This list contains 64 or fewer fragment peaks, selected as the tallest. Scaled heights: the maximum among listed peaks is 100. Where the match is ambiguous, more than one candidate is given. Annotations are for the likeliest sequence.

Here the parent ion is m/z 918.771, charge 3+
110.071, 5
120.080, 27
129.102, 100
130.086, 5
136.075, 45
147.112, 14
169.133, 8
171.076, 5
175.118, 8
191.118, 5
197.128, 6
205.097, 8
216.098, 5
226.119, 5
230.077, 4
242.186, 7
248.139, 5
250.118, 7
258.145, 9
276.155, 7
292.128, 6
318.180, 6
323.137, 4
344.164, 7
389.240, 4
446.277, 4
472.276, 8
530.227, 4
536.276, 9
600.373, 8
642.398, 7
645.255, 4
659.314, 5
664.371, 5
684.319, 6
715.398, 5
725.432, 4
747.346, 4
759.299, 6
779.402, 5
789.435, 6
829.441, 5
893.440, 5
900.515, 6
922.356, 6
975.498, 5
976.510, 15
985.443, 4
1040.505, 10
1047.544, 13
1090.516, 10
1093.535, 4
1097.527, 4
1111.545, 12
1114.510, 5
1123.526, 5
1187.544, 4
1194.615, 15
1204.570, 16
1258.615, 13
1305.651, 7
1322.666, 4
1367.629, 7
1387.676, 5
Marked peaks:
mz,ion
147.112,y1
276.155,y2
389.240,y3
536.276,y4
664.371,y5
779.402,y6
205.097,b2
318.180,b3
446.277,b4
642.398,b6
789.435,b7
975.498,b9
1090.516,b10
1204.570,b11
1367.629,b12
684.319,b12^2+
129.102,y1-18
130.086,y1-17
258.145,y2-18
472.276,y4-64
600.373,y5-64
715.398,y6-64
725.432,b7-64
1187.544,b11-17
344.164,internal-PVM(ox)
530.227,internal-PVM(ox)GE
645.255,internal-PVM(ox)GED
120.080,imm. F
136.075,imm. Y
Candidates, best first:
- FGIKPVM(ox)GEDNYQFAFDDKM(ox)IEK (0.90)
Modifications: oxidation on M7 and oxidation on M20
Molecular formula: C124H184N28O39S2
Calculated monoisotopic mass: 2753.2717 Da
Matched intensity: 60%
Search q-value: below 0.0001
Organism: Prevotella intermedia
Neutral mass: 2753.291 Da
Stretches of unproven order: F1-G2, P5-V6, G8-E9, Q13-D17

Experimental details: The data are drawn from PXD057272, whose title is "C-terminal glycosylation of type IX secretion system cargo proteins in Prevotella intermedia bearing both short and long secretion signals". Origin (species): Prevotella intermedia ATCC 25611 = DSM 20706. Proteins were subjected to digestion with trypsin. These spectra were measured on Orbitrap Fusion Lumos.